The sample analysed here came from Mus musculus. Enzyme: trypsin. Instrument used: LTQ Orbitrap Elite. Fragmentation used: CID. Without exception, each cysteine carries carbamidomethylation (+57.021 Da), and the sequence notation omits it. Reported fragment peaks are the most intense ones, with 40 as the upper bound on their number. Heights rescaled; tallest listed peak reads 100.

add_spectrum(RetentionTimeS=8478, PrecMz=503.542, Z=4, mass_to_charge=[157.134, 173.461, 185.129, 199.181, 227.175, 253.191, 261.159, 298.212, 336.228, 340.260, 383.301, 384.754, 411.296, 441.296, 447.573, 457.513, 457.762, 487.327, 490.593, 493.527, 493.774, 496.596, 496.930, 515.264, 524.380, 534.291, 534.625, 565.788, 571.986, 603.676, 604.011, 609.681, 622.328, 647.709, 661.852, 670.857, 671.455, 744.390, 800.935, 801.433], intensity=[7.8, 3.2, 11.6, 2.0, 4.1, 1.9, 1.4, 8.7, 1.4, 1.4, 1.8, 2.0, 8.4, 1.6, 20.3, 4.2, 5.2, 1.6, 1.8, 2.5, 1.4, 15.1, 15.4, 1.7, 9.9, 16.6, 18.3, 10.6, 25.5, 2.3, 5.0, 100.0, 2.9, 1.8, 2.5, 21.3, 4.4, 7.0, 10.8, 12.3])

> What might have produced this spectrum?
ALLLLFPLTAQHENFRK
Assignment confidence: 99%

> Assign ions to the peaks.
ion	m/z
y15^3	609.681
y14^3	571.986
y11^2	670.857
y11^3	447.573
y13^3+i	534.625
y13^3	534.291
y12^3+i	496.930
y12^3	496.596
y13^2+i	801.433
b2	185.129
y13^2	800.935
y9^2	565.788
b5	524.380
b3	298.212
b4	411.296
a2	157.134
y12^2	744.390
y15^4+i	457.762
y15^4	457.513
internal-LL	227.175
y10^2	622.328
y11-18^2	661.852
internal-LL-28	199.181
a4	383.301
y8^2	515.264
internal-LLLF	487.327
internal-LF	261.159
internal-LLL	340.260